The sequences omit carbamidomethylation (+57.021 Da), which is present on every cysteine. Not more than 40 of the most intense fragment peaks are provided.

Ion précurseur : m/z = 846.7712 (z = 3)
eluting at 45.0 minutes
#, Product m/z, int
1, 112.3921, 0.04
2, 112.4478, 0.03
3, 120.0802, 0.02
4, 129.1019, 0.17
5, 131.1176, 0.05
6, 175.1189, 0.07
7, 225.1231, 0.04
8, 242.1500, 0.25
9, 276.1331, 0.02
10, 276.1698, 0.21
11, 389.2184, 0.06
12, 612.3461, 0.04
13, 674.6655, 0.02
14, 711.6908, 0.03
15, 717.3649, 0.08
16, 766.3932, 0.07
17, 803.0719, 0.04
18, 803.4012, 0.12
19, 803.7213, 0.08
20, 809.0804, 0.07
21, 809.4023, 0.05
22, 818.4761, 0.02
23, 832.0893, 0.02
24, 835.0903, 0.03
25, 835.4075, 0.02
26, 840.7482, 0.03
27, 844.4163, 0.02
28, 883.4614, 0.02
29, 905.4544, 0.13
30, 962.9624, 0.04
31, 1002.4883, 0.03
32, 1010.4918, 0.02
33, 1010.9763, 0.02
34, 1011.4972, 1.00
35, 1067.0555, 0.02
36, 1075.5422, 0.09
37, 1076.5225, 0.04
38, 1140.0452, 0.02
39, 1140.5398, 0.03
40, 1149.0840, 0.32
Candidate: IQFKPDDGTTPDRIAQITGPPDR
P(correct): 0.90
Mods: none
Chemical formula: C110H176N32O37
Mass error: +1.7 ppm
Bonds covered: 10 of 22
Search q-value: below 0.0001
Protein match: Far upstream element-binding protein 1 (Fubp1, Q91WJ8)
Taxon: Mus musculus
Order not shown by the fragments: I1-Q2, G8-T9, T10-D12, R13-A15, Q16-D22
Fragment assignments:
ion	m/z
imm. F	120.08
y1+	175.12
b2-NH3+	225.12
b2+	242.15
QF internal	276.13
FK internal	276.17
b3+	389.22
y11++	612.35
y20+++	717.36
y21+++	766.39
b7+	844.42
y8+	883.46
y17++	905.45
y18++	962.96
b9+	1002.49
y19++	1011.50
y20++	1075.54
y21++	1149.08

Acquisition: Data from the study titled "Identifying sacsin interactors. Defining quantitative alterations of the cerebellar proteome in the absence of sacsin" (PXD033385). Organisms in this study: Homo sapiens and Mus musculus. The sample: strain: C57BL/6; material: cerebellum; genotype: wild type; extract: whole tissue lysate (8 M urea); method: Orbitrap Exploris 480. Proteins were digested with trypsin. Tandem mass spectra were obtained by HCD.